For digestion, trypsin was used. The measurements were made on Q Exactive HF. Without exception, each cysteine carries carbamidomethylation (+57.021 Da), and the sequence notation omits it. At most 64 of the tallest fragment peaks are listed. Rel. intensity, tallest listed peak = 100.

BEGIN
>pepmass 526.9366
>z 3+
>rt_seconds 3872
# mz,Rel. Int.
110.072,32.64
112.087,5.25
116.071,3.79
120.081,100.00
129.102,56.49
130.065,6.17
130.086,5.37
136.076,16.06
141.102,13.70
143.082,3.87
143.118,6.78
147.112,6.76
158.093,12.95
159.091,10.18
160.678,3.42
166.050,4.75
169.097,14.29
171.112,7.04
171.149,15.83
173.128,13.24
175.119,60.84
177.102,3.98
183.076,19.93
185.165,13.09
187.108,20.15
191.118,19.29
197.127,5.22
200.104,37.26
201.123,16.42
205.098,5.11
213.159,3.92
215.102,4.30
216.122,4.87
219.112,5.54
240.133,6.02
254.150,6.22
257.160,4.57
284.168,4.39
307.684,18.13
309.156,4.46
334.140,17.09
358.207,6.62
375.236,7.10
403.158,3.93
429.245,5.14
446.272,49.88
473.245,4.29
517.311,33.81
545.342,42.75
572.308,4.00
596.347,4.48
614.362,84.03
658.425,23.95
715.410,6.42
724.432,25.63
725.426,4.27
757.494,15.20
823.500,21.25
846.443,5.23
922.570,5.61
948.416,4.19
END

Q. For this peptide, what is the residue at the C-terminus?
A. Arginine (R).

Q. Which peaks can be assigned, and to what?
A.
- y1 +R, 175.12
- y3 +SL, 375.24
- y4 +A, 446.27
- y5 +A, 517.31
- y6 +P, 614.36
- y6 2+, 307.68
- y7 +T, 715.41
- y7 2+, 358.21
- b2 +AQ, 200.10
- y1-NH3, 158.09
- y4-NH3, 429.25
- y6-H2O, 596.35
- b2-NH3, 183.08
- b9-NH3, 948.42
- int(PA-CO), 141.10
- int(AA), 143.08
- int(PA), 169.10
- int(SL-CO), 173.13
- int(GF-CO), 177.10
- int(SL), 201.12
- int(GF), 205.10
- int(PAA), 240.13
- int(GFE), 334.14
- R-NH3 immonium, 112.09
- F immonium, 120.08

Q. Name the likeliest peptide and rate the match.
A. AQIAGFEM[+15.9949]TPAASLR
Confidence: secure, 99%
Apparently also in the isolation window: KAGIAPSVVVIVATVR, charge 3, m/z 527.33; its peaks: b3 257.16, y5 545.34, y6 658.43, b8 724.43, y7 757.49, b9 823.50, b10 922.57